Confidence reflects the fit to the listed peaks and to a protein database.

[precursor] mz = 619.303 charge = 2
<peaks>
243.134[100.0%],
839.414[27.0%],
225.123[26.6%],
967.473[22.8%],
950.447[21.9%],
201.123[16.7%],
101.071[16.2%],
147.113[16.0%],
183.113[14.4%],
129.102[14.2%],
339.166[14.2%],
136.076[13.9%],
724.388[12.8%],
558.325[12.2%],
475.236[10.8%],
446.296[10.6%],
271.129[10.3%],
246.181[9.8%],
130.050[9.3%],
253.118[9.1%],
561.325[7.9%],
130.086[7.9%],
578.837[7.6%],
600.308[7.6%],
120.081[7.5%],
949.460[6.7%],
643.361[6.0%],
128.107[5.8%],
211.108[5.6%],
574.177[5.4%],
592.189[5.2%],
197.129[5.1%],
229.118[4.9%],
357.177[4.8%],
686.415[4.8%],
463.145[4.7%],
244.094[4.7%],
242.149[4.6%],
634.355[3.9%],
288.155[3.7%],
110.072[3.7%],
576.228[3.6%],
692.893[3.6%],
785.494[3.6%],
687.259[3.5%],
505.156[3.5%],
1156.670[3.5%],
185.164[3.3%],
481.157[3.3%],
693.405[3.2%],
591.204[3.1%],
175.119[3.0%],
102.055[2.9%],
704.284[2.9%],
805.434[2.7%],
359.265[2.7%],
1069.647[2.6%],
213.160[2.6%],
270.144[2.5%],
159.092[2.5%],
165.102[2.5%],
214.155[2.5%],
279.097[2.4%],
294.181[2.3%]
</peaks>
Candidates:
* (+42.01)-DIQDYDSIVK, 0.99
Backbone bonds with an ion: 8 of 9
Protein match: Mitogen-activated protein kinase kinase kinase 5 (MAP3K5, Q99683)
Residues: 323-332
Taxon: Homo sapiens
Observed mass: 1236.591 Da
Stretches of unproven order: D1-I2
Ions assigned:
<peaks>
243.134[100.0%] "a2",
839.414[27.0%] "y7",
225.123[26.6%] "unassigned",
967.473[22.8%] "y8",
950.447[21.9%] "y8-NH3",
201.123[16.7%] "int. SI",
101.071[16.2%] "imm. Q",
147.113[16.0%] "y1",
183.113[14.4%] "int. SI-H2O",
129.102[14.2%] "y1-H2O",
339.166[14.2%] "unassigned",
136.076[13.9%] "imm. Y",
724.388[12.8%] "y6",
558.325[12.2%] "unassigned",
475.236[10.8%] "y8-H2O^2",
446.296[10.6%] "y4",
271.129[10.3%] "b2",
246.181[9.8%] "y2",
130.050[9.3%] "a1",
253.118[9.1%] "b2-H2O",
561.325[7.9%] "y5",
130.086[7.9%] "y1-NH3",
578.837[7.6%] "unassigned",
600.308[7.6%] "unassigned",
120.081[7.5%] "unassigned",
949.460[6.7%] "y8-H2O",
643.361[6.0%] "unassigned",
128.107[5.8%] "unassigned",
211.108[5.6%] "unassigned",
574.177[5.4%] "unassigned",
592.189[5.2%] "unassigned",
197.129[5.1%] "unassigned",
229.118[4.9%] "unassigned",
357.177[4.8%] "int. IQD",
686.415[4.8%] "unassigned",
463.145[4.7%] "unassigned",
244.094[4.7%] "int. QD",
242.149[4.6%] "int. IQ",
634.355[3.9%] "unassigned",
288.155[3.7%] "unassigned",
110.072[3.7%] "unassigned",
576.228[3.6%] "unassigned",
692.893[3.6%] "unassigned",
785.494[3.6%] "unassigned",
687.259[3.5%] "unassigned",
505.156[3.5%] "unassigned",
1156.670[3.5%] "unassigned",
185.164[3.3%] "int. IV-CO",
481.157[3.3%] "int. DYDS",
693.405[3.2%] "unassigned",
591.204[3.1%] "unassigned",
175.119[3.0%] "unassigned",
102.055[2.9%] "unassigned",
704.284[2.9%] "unassigned",
805.434[2.7%] "unassigned",
359.265[2.7%] "y3",
1069.647[2.6%] "unassigned",
213.160[2.6%] "int. IV",
270.144[2.5%] "unassigned",
159.092[2.5%] "unassigned",
165.102[2.5%] "unassigned",
214.155[2.5%] "int. IQ-CO",
279.097[2.4%] "int. DY",
294.181[2.3%] "unassigned"
</peaks>

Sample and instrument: Sample from Homo sapiens. Conditions of this sample: tag: HA. Digested with trypsin. MS2 fragmentation method: HCD.